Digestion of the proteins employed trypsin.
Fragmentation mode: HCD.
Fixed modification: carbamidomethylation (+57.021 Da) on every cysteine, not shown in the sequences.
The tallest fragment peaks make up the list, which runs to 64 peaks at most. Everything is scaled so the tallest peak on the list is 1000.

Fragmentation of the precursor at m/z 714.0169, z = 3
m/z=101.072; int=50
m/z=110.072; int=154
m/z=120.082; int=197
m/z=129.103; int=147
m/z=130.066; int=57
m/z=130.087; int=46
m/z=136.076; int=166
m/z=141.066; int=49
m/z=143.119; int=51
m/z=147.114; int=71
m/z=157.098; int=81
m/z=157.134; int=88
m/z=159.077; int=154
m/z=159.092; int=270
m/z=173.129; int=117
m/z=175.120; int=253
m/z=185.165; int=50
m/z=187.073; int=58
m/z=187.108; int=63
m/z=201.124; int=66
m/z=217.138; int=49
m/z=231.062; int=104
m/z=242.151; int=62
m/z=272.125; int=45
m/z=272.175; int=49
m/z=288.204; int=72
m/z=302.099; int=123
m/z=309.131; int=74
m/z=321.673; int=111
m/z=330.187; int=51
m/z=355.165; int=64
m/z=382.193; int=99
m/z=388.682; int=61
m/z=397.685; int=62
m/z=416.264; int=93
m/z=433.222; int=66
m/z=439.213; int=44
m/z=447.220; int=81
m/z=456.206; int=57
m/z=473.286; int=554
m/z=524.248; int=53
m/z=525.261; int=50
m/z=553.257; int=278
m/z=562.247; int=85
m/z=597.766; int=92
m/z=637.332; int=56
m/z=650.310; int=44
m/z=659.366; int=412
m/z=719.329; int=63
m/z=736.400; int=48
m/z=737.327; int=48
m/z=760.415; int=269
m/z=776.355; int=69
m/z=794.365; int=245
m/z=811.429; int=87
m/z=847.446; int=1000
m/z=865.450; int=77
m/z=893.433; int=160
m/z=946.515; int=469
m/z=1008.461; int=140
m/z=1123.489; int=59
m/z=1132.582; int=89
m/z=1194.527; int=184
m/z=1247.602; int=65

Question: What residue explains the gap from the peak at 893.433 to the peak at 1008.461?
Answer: That is a gap of 115.028, so it matches aspartate (D) (residue mass 115.027).

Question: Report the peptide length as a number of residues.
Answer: Number of residues: 21.

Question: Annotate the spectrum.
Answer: 110.07 (immonium H), 129.10 (GV-CO internal), 157.10 (GV internal), 159.08 (N(deam)A-CO internal), 159.09 (immonium W), 175.12 (y1), 187.07 (N(deam)A internal), 187.11 (VS internal), 217.14 (a2), 231.06 (DN(deam) internal), 242.15 (GAL internal), 272.13 (GVD internal), 288.20 (y2), 302.10 (DN(deam)A internal), 309.13 (HGN internal), 321.67 (y6-NH3(2+)), 330.19 (y6(2+)), 382.19 (b3), 388.68 (b8-H2O(2+)), 397.69 (b8(2+)), 416.26 (y4), 439.21 (b4), 447.22 (b9(2+)), 473.29 (y5), 525.26 (a5), 553.26 (b5), 562.25 (b11(2+)), 597.77 (b12(2+)), 650.31 (b6), 659.37 (y6), 719.33 (b7-H2O), 760.42 (y7), 776.36 (b8-H2O), 794.37 (b8), 847.45 (y8), 893.43 (b9), 946.52 (y9), 1008.46 (b10), 1123.49 (b11), 1132.58 (y11), 1194.53 (b12), 1247.60 (y12)

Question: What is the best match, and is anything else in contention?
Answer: MIHGNPSGVDN(deam)AVSTWGGALR, 0.99

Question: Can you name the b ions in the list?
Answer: b3, b4, b5, b6, b8, b9, b10, b11 and b12.

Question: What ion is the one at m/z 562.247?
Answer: The signal at m/z 562.247 is annotated b11(2+): the first 11 residues (MIHGNPSGVDN), charge 2+.

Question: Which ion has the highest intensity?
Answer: m/z 847.446 represents y8, namely the last 8 residues (STWGGALR), charge 1+.